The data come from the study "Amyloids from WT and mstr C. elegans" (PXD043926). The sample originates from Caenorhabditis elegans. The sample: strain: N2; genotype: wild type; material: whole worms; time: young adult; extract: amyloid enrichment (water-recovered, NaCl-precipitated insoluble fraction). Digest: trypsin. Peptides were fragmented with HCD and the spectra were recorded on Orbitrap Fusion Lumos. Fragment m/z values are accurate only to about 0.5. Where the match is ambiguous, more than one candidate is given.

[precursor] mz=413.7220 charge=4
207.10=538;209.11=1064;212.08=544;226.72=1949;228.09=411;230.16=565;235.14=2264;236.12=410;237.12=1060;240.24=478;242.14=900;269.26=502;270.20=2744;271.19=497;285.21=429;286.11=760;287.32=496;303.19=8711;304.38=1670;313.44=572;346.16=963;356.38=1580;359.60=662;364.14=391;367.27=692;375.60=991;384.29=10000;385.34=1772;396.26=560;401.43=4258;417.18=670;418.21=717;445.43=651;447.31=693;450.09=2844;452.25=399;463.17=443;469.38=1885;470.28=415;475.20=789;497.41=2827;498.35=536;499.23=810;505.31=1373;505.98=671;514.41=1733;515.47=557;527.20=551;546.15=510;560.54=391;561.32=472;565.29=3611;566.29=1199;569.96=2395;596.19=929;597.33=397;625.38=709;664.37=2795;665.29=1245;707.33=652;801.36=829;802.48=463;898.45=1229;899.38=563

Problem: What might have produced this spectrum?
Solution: RLNLQEPHVFDQR
Probability: 99%

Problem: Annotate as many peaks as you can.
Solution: a2 242.14; b2 270.20; y2-H2O 285.21; y2 303.19; b3-NH3 367.27; b3 384.29; b3+i 385.34; y6^2 401.43; y3 418.21; y7^2 450.09; a4 469.38; b4 497.41; b4+i 498.35; y8-H2O^2 505.31; y8^2 514.41; y4 565.29; y4+i 566.29; b5 625.38; y5 664.37; y5+i 665.29; y6 801.36; y6+i 802.48; y7 898.45; y7+i 899.38

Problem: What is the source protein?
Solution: Cytochrome b-c1 complex subunit 7 (CELE_T02H6.11, Q9N5E4), residues 57 to 69.

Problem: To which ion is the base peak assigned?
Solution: m/z 384.29 represents b3, namely the first 3 residues (RLN), charge 1+.

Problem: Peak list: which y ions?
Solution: y2, y3, y4, y5, y6, y7 and y8.

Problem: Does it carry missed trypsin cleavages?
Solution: missed=1; after R1.